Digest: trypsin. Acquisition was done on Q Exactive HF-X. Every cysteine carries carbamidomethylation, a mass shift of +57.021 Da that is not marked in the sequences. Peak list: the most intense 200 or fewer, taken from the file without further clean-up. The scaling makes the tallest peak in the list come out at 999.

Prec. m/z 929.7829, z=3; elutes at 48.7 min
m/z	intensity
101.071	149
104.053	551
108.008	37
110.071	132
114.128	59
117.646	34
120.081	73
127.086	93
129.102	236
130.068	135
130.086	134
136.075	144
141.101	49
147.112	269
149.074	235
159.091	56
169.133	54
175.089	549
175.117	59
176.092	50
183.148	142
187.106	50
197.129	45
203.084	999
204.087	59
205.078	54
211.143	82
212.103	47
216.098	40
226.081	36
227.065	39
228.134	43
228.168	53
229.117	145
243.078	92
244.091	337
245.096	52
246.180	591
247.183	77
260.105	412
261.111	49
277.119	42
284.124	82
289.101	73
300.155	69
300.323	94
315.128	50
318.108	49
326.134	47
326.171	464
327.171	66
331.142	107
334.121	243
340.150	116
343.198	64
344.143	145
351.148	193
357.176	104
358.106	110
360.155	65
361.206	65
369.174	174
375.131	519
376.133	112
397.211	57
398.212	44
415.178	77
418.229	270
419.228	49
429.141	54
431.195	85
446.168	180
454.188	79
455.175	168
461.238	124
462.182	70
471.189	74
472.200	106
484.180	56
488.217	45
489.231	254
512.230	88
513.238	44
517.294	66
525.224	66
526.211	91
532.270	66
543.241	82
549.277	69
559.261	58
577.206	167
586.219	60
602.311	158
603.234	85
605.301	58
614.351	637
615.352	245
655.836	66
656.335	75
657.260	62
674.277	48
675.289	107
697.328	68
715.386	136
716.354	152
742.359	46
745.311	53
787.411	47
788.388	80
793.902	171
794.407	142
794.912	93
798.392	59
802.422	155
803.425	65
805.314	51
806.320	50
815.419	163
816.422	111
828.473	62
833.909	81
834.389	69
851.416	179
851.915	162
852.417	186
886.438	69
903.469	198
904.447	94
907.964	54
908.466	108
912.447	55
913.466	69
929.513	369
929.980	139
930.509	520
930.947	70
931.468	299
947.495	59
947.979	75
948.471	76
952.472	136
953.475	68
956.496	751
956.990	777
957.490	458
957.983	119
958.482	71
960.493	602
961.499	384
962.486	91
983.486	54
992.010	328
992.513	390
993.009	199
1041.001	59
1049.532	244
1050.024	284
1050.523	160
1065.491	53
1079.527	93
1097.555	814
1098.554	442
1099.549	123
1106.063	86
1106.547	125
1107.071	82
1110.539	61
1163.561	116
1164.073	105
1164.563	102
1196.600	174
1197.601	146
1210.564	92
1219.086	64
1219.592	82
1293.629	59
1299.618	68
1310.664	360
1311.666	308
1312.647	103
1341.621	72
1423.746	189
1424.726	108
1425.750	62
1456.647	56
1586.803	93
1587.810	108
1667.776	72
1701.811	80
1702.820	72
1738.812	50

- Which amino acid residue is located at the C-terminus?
  K (lysine).

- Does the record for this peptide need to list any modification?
  The answer is no.

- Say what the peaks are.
  m/z 147.112: y1
m/z 246.180: y2
m/z 361.206: y3
m/z 418.229: y4
m/z 517.294: y5
m/z 614.351: y6
m/z 715.386: y7
m/z 802.422: y8
m/z 903.469: y9
m/z 960.493: y10
m/z 1097.555: y11
m/z 549.277: y11++
m/z 1196.600: y12
m/z 1310.664: y13
m/z 655.836: y13++
m/z 1423.746: y14
m/z 1586.803: y15
m/z 793.902: y15++
m/z 1701.811: y16
m/z 851.416: y16++
m/z 907.964: y17++
m/z 956.496: y18++
m/z 992.010: y19++
m/z 1049.532: y20++
m/z 1106.063: y21++
m/z 1163.561: y22++
m/z 203.084: b2
m/z 334.121: b3
m/z 462.182: b4
m/z 577.206: b5
m/z 805.314: b7
m/z 129.102: y1-H2O
m/z 130.086: y1-NH3
m/z 228.168: y2-H2O
m/z 343.198: y3-H2O
m/z 886.438: y9-NH3
m/z 1079.527: y11-H2O
m/z 1293.629: y13-NH3
m/z 947.495: y18-H2O++
m/z 947.979: y18-NH3++
m/z 983.486: y19-NH3++
m/z 1041.001: y20-NH3++
m/z 1219.086: y23-NH3++
m/z 175.089: a2
m/z 169.133: PV-CO internal
m/z 183.148: PI-CO internal
m/z 197.129: PV internal
m/z 211.143: PI internal
m/z 216.098: QD-CO internal
m/z 228.134: IN internal
m/z 229.117: DL internal
m/z 244.091: QD internal
m/z 260.105: MQ internal
m/z 284.124: DAP internal
m/z 300.155: LDA internal
m/z 326.171: PID internal
m/z 331.142: AMQ internal
m/z 344.143: DLD internal
m/z 357.176: QDL internal
m/z 369.174: PVGD internal
m/z 375.131: MQD internal
m/z 415.178: DLDA internal
m/z 446.168: AMQD internal
m/z 472.200: QDLD internal
m/z 488.217: MQDL internal
m/z 489.231: PIDY internal
m/z 602.311: PIDYI internal
m/z 716.354: PIDYIN internal
m/z 101.071: imm. Q
m/z 104.053: imm. M
m/z 110.071: imm. H
m/z 136.075: imm. Y
m/z 176.092: a2 M+1
m/z 204.087: b2 M+1
m/z 245.096: QD internal M+1
m/z 247.183: y2 M+1
m/z 261.111: MQ internal M+1
m/z 327.171: PID internal M+1
m/z 376.133: MQD internal M+1
m/z 419.228: y4 M+1
m/z 615.352: y6 M+1
m/z 656.335: y13++ M+1
m/z 794.407: y15++ M+1
m/z 794.912: y15++ M+2
m/z 803.425: y8 M+1
m/z 806.320: b7 M+1
m/z 851.915: y16++ M+1
m/z 852.417: y16++ M+2
m/z 908.466: y17++ M+1
m/z 956.990: y18++ M+1
m/z 957.490: y18++ M+2
m/z 961.499: y10 M+1
m/z 992.513: y19++ M+1
m/z 993.009: y19++ M+2
m/z 1098.554: y11 M+1
m/z 1099.549: y11 M+2
m/z 1197.601: y12 M+1
m/z 1219.592: y23-NH3++ M+1
m/z 1311.666: y13 M+1
m/z 1587.810: y15 M+1
m/z 1702.820: y16 M+1

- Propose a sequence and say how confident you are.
  MAMQDLDAPIDYINVHGTSTPVGDVK
Match probability: 99%
Lower-ranked matches: n/a

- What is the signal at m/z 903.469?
  Ion: y9. m/z: 903.469. Corresponds to the last 9 residues (TSTPVGDVK), charge 1+.

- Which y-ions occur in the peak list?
  y1, y2, y3, y4, y5, y6, y7, y8, y9, y10, y11, y12, y13, y14, y15, y16, y17, y18, y19, y20, y21 and y22.